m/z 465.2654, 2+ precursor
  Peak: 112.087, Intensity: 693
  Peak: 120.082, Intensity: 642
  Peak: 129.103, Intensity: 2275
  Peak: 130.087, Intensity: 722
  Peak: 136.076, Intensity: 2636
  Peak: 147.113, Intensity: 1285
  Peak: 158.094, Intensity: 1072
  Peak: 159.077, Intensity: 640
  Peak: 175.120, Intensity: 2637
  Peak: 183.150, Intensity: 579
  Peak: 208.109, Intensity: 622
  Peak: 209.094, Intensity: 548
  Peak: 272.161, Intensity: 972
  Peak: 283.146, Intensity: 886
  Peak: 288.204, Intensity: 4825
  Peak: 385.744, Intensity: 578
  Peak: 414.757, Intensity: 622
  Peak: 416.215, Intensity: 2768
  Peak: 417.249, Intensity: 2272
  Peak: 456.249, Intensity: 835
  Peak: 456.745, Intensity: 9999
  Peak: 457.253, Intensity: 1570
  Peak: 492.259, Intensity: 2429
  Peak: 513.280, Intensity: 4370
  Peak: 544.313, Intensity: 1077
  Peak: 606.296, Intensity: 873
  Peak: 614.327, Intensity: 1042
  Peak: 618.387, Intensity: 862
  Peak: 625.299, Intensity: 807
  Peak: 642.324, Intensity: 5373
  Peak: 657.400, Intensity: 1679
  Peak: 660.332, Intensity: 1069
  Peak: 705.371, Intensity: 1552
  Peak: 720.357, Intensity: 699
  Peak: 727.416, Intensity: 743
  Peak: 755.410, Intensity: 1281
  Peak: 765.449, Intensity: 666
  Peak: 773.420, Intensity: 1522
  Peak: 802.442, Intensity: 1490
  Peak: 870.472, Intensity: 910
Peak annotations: immonium R-NH3 (112.087), y1-NH3+ (158.094), y1+ (175.120), y2+ (288.204), y3+ (417.249), b4+ (513.280), a5+ (614.327), b5-NH3+ (625.299), b5+ (642.324), y5+ (660.332), a6+ (727.416), b6+ (755.410), y6+ (773.420)
Rank 1: RLQDELR (prob. 99%)
Modified residues: none
Theoretical neutral mass: 928.5090 Da
Precursor mass error: +7.8 ppm
Protein: histidine kinase (DVU_0258, Q72FF6)

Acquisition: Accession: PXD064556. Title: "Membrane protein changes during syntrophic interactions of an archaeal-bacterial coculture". The study's record names Nitratidesulfovibrio vulgaris str. Hildenborough and Methanococcus maripaludis S2. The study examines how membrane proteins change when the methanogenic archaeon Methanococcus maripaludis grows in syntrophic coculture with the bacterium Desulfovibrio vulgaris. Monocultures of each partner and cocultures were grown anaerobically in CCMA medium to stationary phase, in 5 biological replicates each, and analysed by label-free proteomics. Recorded for this sample: material: whole cells; medium: CCMA medium, anaerobic, 37 °C; time: stationary phase. Protein digestion was performed with trypsin. MS2 spectra: HCD, acquired on Orbitrap Exploris 480.